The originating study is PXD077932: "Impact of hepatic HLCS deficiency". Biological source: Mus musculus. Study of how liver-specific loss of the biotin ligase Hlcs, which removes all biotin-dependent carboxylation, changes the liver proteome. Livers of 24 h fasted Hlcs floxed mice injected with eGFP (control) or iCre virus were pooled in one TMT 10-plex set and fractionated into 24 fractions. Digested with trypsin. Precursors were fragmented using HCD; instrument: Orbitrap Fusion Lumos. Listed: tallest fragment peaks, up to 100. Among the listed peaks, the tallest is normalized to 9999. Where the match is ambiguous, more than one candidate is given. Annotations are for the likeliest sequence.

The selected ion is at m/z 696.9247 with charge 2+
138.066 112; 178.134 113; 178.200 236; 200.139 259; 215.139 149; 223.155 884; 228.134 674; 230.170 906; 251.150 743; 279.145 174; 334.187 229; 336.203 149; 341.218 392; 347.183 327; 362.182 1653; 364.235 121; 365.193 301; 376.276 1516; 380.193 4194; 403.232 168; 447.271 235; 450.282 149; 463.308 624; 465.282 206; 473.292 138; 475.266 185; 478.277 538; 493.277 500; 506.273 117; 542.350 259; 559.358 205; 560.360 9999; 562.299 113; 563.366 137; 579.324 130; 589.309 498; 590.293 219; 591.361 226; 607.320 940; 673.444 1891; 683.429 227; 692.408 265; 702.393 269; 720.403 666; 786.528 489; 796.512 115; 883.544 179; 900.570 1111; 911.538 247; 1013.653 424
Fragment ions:
ion	m/z
y1 +K[+229.1629]	376.276
y2 +S	463.308
y3 +P	560.360
y4 +I	673.444
y5 +L	786.528
y6 +N	900.570
y7 +I	1013.653
b3 +ELH	380.193
b4 +I	493.277
b5 +N	607.320
b6 +L	720.403
y3-H2O	542.350
y6-NH3	883.544
b3-H2O	362.182
b4-H2O	475.266
b5-H2O	589.309
b5-NH3	590.293
b6-H2O	702.393
a2	215.139
a4	465.282
a5	579.324
a6	692.408
internal-IN-CO	200.139
internal-LH-CO	223.155
internal-IN	228.134
internal-LH	251.150
internal-INL	341.218
internal-LHI	364.235
internal-HIN	365.193
internal-LHIN	478.277
intact tag	230.170
Best candidate: ELHINLIPSK[+229.1629]
Assignment confidence: 99%
Alternative assignments: none close
PTMs: a TMT 6/10/11-plex tag on K10
Elemental formula: C61[13C]4H110N15[15N]O17
Monoisotopic mass: 1391.8339 Da
Precursor mass error: +0.7 ppm
Cleavages seen: 7 of 9
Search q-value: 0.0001
Protein match: Heat shock protein HSP 90-alpha (Hsp90aa1, P07901)
Organism: Mus musculus